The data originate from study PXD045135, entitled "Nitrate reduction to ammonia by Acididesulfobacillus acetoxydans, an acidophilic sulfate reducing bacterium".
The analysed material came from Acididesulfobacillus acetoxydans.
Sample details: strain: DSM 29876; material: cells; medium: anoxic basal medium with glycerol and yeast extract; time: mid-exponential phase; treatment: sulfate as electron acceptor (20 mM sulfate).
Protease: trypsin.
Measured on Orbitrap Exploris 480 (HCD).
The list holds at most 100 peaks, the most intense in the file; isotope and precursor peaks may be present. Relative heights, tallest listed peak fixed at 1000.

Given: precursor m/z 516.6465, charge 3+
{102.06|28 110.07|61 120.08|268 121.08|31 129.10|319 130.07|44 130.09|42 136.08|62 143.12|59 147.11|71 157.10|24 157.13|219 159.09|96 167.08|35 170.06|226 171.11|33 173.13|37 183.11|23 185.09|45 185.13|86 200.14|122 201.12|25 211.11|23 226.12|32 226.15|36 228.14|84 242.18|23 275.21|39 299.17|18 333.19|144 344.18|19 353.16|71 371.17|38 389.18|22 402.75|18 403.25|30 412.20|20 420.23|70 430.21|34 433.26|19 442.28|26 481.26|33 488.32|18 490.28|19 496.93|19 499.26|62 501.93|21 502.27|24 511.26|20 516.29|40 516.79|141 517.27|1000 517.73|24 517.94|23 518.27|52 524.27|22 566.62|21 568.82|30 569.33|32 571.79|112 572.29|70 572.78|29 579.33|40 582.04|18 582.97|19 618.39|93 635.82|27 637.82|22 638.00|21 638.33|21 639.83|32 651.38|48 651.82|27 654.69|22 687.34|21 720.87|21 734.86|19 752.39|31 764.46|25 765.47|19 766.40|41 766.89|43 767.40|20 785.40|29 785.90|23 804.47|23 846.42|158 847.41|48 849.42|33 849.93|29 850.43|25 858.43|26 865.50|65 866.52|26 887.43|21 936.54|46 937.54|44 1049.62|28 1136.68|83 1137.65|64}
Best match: ALNISLATLYNKVK
Est. probability: 98%
Molecular formula: C71H122N18O20
Calculated mass: 1546.9083 Da
Bond coverage: 10 of 13
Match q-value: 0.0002
Measured neutral mass: 1546.918 Da
Residues the ladder does not order: A1-L2, N11-V13
Matched peaks: 147.11 y1, 488.32 y4, 651.38 y5, 764.46 y6, 865.50 y7, 433.26 y7++, 936.54 y8, 1049.62 y9, 1136.68 y10, 568.82 y10++, 185.13 b2, 299.17 b3, 129.10 y1-H2O, 130.09 y1-NH3, 157.13 a2, 136.08 imm Y, 569.33 y10++ M+1, 937.54 y8 M+1